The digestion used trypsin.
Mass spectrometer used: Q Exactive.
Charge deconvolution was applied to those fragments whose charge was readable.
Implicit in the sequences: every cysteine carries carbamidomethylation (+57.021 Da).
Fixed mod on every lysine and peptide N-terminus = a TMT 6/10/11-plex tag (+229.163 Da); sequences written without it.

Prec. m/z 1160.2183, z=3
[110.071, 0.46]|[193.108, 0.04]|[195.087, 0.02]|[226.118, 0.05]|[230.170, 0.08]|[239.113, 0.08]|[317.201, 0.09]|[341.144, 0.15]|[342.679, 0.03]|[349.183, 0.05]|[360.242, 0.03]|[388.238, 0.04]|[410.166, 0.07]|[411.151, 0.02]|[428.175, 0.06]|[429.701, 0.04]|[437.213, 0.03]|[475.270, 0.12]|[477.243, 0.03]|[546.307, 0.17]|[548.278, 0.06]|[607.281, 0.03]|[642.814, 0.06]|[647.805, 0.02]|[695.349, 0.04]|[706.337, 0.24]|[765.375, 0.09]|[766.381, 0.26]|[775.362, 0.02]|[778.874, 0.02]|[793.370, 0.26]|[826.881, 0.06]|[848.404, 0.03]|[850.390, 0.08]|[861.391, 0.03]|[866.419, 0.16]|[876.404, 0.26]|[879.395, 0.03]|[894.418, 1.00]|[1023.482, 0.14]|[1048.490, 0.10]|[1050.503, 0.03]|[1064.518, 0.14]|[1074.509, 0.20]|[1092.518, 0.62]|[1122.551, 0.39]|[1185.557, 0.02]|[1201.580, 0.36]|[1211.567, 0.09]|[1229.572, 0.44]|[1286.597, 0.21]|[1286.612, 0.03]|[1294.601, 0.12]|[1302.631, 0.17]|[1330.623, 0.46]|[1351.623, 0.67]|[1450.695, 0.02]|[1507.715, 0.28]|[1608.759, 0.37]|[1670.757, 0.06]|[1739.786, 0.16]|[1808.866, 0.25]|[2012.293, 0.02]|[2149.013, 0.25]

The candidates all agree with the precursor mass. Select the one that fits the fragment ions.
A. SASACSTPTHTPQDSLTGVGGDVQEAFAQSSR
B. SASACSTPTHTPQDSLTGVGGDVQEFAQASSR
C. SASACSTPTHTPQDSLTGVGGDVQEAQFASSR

SASACSTPTHTPQDSLTGVGGDVQEAFAQSSR, option A.

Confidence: 0.99
Assigned peaks:
- 349.183: y3
- 477.243: y4
- 548.278: y5
- 695.349: y6
- 766.381: y7
- 1023.482: y9
- 1122.551: y10
- 1294.601: y12
- 647.805: y12^2
- 1351.623: y13
- 1450.695: y14
- 1507.715: y15
- 1608.759: y16
- 1808.866: y18
- 2149.013: y21
- 317.201: b1
- 388.238: b2
- 475.270: b3
- 546.307: b4
- 706.337: b5
- 793.370: b6
- 894.418: b7
- 1092.518: b9
- 1229.572: b10
- 1330.623: b11
- 1670.757: b14
- 879.395: b15^2
- 1064.518: b19^2
- 1185.557: y23-NH3^2
- 775.362: b6-H2O
- 876.404: b7-H2O
- 1074.509: b9-H2O
- 1211.567: b10-H2O
- 826.881: b14-H2O^2
- 1739.786: b15-H2O
- 360.242: a2
- 765.375: a6
- 866.419: a7
- 1201.580: a10
- 1302.631: a11
- 226.118: internal PQ
- 239.113: internal TH
- 341.144: internal PQD
- 428.175: internal PQDS
- 437.213: internal TPTH
- 110.071: imm H
- 230.170: whole tag